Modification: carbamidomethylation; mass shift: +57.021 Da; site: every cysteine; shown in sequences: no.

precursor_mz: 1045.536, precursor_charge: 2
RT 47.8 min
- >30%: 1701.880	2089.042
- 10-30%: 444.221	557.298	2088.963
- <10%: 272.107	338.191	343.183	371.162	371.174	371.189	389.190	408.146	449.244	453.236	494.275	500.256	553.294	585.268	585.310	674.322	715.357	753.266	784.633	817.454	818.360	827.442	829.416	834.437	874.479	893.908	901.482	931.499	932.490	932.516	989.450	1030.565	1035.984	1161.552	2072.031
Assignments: 444.221 = y4 | 557.298 = y5 | 817.454 = y7 | 874.479 = y8 | 931.499 = y9 | 1030.565 = y10 | 1701.880 = y17 | 389.190 = b4 | 585.310 = b6 | 989.450 = b10 | 272.107 = b3-H2O | 371.174 = b4-H2O
Assignment: AMSVPVTSDTAVGGFILPGDR
Estimated confidence: 90%
Elemental formula: C91H148N24O30S | Monoisotopic mass: 2089.0514 Da | Intensity explained: 36% | Cleavages seen: 9 of 20 | From protein: Pilus assembly protein CpaB (cpaB, A0A0H3CC71) | Residues: 162-182 | Protein's organism: Caulobacter vibrioides | Order not shown by the fragments: A1-V4, P5-V6, T7-T10, F15-I16, P18-R21

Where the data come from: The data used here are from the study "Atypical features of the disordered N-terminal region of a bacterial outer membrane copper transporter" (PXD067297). organism=Caulobacter vibrioides NA1000. Peptides were produced with trypsin as the protease. Instrument: timsTOF Pro.